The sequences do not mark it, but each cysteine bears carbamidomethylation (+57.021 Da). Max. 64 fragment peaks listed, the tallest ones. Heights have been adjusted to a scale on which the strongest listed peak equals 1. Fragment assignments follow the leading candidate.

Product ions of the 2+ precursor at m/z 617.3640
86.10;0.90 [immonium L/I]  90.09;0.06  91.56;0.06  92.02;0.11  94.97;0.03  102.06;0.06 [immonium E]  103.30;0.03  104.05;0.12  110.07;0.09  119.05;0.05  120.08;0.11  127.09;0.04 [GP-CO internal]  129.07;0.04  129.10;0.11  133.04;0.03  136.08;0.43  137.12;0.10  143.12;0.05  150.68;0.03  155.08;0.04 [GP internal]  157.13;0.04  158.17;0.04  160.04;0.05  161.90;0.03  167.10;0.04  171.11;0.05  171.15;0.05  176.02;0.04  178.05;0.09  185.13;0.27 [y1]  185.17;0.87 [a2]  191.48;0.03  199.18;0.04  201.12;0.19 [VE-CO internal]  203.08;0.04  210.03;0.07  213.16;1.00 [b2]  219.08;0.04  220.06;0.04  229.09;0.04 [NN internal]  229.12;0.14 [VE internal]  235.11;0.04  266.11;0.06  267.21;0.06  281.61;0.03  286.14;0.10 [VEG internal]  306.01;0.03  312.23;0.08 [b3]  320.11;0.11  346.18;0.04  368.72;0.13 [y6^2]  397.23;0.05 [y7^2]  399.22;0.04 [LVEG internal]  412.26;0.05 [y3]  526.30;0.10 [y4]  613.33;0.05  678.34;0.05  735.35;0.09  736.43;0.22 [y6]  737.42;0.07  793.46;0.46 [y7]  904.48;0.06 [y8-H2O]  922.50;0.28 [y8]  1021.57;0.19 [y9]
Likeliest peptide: VLVEGPLNNLR[Label:13C(6)15N(4)]
Estimated probability: 99%
Mods: a heavy SILAC label on R11; Calculated mass: 1232.7116 Da; Backbone bonds with an ion: 7 of 10; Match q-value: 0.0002; Source protein: Regulator of nonsense transcripts 1 (UPF1, Q92900); Residues: 908-918; Precursor neutral mass: 1232.713 Da

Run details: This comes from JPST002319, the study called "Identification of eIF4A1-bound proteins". The sample under study is from Homo sapiens. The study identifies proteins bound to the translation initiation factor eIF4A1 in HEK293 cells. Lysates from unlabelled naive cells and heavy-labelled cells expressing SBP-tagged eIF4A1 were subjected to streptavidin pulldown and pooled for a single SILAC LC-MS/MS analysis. Experimental condition: strain: HEK293; material: cells; extract: streptavidin pulldown; silac mix: light naive cells vs heavy SBP-tagged eIF4A1-expressing cells. Digestion of the proteins employed trypsin. The mass spectrometer was Q Exactive.